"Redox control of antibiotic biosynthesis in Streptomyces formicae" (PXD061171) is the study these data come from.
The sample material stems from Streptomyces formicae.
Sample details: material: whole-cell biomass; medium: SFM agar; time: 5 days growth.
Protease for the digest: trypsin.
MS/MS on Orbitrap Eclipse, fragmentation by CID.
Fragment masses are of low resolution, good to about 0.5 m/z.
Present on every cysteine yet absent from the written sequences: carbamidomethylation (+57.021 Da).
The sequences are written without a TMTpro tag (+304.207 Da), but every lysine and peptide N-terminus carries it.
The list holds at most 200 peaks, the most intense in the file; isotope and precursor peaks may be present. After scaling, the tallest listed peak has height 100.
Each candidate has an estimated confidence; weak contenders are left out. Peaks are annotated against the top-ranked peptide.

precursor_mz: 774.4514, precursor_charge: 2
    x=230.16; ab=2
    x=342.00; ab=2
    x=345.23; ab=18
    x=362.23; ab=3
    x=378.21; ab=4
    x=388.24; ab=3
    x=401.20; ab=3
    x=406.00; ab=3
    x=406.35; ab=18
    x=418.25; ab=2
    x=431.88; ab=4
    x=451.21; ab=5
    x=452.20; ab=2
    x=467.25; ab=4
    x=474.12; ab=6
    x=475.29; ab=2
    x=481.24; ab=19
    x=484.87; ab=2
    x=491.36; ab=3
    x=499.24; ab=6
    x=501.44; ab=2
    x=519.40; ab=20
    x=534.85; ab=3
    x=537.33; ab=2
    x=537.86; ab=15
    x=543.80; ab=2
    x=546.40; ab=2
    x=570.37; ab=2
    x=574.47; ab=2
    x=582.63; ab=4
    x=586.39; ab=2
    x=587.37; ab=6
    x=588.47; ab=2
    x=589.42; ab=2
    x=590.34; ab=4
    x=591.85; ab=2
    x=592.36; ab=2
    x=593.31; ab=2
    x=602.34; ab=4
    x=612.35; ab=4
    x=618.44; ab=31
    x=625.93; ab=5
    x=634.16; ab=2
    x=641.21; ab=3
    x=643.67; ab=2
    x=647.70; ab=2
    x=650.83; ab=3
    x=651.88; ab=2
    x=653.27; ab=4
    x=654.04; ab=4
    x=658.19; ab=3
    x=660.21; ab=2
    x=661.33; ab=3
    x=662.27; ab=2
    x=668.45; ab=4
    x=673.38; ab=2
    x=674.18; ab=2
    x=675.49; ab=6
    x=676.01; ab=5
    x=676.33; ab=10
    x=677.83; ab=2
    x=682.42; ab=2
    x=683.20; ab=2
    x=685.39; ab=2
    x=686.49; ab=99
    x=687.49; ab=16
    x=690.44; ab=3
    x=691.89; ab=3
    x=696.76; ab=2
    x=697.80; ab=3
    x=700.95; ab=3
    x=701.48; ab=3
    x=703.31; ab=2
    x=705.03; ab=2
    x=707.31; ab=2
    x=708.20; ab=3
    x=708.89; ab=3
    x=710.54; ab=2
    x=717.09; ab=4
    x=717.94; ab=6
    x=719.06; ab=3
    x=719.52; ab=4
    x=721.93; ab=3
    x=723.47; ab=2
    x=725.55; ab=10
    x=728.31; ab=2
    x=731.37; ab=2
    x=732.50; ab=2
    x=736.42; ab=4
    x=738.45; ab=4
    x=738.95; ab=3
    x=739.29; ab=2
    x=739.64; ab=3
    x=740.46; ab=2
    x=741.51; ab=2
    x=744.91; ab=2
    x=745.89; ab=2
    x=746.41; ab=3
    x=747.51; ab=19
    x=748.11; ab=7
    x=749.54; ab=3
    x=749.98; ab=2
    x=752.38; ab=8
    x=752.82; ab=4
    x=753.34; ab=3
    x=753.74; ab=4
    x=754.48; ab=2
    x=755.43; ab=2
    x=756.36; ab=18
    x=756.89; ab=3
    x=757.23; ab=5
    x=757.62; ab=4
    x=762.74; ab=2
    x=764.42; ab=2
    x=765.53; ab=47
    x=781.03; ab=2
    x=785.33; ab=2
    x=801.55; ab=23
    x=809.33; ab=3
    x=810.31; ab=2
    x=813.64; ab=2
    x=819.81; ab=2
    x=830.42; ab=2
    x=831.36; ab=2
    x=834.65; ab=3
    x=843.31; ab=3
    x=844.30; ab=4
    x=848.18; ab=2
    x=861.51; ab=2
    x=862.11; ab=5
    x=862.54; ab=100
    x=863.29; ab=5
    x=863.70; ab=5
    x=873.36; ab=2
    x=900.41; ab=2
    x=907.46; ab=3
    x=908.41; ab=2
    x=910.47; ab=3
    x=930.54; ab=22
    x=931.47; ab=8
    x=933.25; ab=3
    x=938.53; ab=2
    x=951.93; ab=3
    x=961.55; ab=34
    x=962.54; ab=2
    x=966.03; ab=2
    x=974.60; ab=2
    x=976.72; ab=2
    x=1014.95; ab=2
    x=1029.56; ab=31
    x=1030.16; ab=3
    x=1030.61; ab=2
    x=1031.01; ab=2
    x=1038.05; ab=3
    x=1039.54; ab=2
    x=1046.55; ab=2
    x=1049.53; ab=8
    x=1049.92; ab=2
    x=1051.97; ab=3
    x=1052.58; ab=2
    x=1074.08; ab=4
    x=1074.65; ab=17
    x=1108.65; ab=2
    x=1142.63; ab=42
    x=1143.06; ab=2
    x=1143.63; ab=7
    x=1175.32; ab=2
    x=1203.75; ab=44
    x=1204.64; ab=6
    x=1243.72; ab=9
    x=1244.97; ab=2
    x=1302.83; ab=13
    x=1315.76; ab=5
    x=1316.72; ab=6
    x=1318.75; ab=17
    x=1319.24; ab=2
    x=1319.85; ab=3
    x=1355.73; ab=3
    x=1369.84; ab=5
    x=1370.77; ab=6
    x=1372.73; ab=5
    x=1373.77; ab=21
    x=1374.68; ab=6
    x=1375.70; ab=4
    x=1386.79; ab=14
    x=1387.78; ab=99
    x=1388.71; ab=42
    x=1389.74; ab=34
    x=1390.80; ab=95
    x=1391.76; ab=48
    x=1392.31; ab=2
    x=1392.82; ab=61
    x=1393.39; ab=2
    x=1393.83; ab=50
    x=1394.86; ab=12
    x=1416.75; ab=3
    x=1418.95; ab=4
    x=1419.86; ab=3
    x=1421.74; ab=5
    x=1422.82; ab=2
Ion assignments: 345.23 y3, 406.35 b1, 491.36 a2, 519.40 b2, 570.37 y5-NH3, 587.37 y5, 588.47 y5 iso1, 618.44 b3, 668.45 y6-H2O, 686.49 y6, 687.49 y6 iso1, 719.52 a4, 747.51 b4, 765.53 prec-H2O++, 801.55 y7, 862.54 b5, 930.54 y8, 931.47 y8 iso1, 961.55 b6, 962.54 b6 iso1, 1029.56 y9, 1074.65 b7, 1142.63 y10, 1203.75 b8, 1204.64 b8 iso1, 1302.83 b9, 1373.77 b10, 1374.68 b10 iso1
Top hit: TLVEDVLEVAR
Estimated confidence: high
Not ruled out: n/a
Error: -0.6 ppm
Matched intensity: 39%
Backbone bonds with an ion: 10 of 10
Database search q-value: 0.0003
Precursor neutral mass: 1546.888 Da